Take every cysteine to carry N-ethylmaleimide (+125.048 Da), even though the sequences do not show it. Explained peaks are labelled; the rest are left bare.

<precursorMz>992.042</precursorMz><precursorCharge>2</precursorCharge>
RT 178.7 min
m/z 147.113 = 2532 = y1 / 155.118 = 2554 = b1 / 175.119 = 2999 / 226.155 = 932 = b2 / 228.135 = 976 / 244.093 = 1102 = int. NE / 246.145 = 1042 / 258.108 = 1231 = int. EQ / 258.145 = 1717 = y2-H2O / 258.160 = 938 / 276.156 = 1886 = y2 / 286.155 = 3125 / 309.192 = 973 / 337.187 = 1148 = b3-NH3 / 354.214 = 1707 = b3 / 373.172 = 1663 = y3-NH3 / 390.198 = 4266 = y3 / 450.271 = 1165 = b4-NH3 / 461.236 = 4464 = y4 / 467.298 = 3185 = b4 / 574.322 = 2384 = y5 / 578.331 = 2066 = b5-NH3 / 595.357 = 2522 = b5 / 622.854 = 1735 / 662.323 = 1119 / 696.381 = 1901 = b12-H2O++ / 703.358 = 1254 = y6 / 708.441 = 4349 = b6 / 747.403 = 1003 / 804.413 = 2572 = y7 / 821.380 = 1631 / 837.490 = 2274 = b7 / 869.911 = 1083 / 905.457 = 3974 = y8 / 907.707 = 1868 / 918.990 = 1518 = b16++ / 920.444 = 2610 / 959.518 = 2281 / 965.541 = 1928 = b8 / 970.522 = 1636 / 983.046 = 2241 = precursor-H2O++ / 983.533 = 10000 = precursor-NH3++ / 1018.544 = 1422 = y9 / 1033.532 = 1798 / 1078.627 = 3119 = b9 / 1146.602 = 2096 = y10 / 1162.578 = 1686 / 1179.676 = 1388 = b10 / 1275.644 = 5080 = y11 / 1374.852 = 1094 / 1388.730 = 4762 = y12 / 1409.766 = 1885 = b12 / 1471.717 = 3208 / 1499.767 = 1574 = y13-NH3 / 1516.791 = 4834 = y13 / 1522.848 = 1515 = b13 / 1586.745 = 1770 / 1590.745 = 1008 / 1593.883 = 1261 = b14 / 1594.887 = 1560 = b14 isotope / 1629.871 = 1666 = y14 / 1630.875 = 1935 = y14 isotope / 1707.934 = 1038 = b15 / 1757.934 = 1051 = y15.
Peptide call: (+26.02)-KAQLQIEQLTTELANEK (confidence 90%)
PTMs: an acetaldehyde adduct on the N-terminus; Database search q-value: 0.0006; Precursor neutral mass: 1982.069 Da; Residues the ladder does not order: none

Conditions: The sample was sourced from Drosophila melanogaster. Digest: trypsin. The measurements used Q Exactive Plus as the mass spectrometer and HCD for fragmentation.